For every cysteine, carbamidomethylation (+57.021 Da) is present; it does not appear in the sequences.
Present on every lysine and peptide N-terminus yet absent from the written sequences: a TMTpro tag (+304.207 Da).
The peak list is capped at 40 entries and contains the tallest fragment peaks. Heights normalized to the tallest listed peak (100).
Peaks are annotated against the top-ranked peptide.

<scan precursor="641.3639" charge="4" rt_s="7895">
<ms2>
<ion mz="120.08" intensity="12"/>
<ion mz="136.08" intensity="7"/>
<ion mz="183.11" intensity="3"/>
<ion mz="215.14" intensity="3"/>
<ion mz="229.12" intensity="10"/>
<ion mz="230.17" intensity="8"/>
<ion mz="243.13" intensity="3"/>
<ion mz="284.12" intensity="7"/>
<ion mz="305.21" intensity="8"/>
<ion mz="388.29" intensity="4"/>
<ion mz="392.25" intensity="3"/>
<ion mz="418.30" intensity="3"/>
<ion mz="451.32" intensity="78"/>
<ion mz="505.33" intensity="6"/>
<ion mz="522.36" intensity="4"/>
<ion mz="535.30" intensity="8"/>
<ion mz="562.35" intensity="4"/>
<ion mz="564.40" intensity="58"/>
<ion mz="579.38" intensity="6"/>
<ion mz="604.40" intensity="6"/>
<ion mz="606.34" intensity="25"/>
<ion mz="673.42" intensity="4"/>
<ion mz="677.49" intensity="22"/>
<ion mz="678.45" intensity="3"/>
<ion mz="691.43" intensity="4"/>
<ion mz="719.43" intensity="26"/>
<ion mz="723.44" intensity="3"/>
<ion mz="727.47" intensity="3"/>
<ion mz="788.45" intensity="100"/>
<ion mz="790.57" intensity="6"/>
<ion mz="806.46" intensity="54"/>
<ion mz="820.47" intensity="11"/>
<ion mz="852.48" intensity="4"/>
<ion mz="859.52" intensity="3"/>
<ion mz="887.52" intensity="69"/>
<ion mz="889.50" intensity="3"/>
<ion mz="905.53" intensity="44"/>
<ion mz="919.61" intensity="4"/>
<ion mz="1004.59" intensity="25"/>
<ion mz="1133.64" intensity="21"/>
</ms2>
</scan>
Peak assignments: 136.08 imm(Y), 305.21 intact tag, 392.25 b1, 451.32 y1, 505.33 b2, 562.35 y2-NH3, 579.38 y2, 604.40 b3, 673.42 b4-H2O, 678.45 y3, 691.43 b4, 820.47 b5, 1004.59 b7
Proposed peptide: SIVSELAGLLSAM(+15.99)EYVQK
Probability: 99%
Formula: C102[13C]14H194N22[15N]4O35S; Theoretical neutral mass: 2561.4272 Da; Precursor error: -0.3 ppm; Bonds covered: 9 of 17; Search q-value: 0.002; Protein match: Signal transducer and activator of transcription 3 (Stat3, P42227); Position in protein: 216-233; Species: Mus musculus; Order not fixed by the main ion series: L6-A7, G8-Y15

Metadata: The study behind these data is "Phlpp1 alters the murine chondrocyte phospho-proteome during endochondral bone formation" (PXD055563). organism=Mus musculus. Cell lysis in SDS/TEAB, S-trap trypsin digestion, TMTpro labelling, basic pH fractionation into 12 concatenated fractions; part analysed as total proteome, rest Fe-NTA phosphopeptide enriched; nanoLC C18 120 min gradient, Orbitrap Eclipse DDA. The sample: material: chondrocytes; extract: total protein (unenriched); fraction: 07. The protease here was trypsin.